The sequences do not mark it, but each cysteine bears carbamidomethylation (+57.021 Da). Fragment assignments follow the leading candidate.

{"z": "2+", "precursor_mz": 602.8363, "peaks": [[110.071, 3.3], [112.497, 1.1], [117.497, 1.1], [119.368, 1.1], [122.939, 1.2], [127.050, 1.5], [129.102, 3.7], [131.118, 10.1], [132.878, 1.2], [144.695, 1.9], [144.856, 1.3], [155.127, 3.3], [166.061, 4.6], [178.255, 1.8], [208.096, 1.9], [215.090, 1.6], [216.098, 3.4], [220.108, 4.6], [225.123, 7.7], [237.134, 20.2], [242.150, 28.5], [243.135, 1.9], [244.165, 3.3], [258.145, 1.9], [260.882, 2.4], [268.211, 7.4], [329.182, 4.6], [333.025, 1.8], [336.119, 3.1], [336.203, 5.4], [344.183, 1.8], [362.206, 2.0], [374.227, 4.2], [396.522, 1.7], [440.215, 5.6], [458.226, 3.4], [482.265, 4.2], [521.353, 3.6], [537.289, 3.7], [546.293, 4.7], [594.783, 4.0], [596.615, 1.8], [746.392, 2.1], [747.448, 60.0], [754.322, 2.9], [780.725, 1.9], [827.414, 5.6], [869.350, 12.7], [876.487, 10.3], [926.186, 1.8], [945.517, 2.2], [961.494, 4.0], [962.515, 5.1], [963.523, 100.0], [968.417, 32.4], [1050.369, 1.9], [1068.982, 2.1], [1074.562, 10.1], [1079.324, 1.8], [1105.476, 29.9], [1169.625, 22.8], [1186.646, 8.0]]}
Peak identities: 155.127 (y1); 521.353 (y4); 747.448 (y6); 374.227 (y6++); 876.487 (y7); 963.523 (y8); 482.265 (y8++); 546.293 (y9++); 242.150 (b2); 329.182 (b3); 458.226 (b4); 945.517 (y8-H2O); 1074.562 (y9-NH3); 537.289 (y9-H2O++); 225.123 (b2-NH3); 440.215 (b4-H2O); 754.322 (b7-NH3); 216.098 (QS internal)
Possible sequences:
1. LQSEPESIR[Label:13C(6)15N(4)]K[Label:13C(6)15N(2)] [99%]
Chemical formula: C38[13C]12H87N9[15N]6O18; Calculated monoisotopic mass: 1203.6578 Da; Error: +0.2 ppm; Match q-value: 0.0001; Species: Homo sapiens; Neutral mass: 1203.658 Da; Residues whose order the peaks leave open: P5-E6, S7-R9

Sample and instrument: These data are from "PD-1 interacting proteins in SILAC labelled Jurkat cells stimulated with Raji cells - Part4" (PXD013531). The material is from Homo sapiens. Recorded for this sample: strain: Jurkat T cells with heavy-labelled Raji B cells; material: PD-1-OST affinity-purified complexes from cell lysate; extract: Strep-Tactin affinity purification. The digest was prepared with trypsin. The experiment used Orbitrap Fusion Lumos as its mass spectrometer. Fragment peaks have been charge-reduced to 1+ wherever their charge could be determined.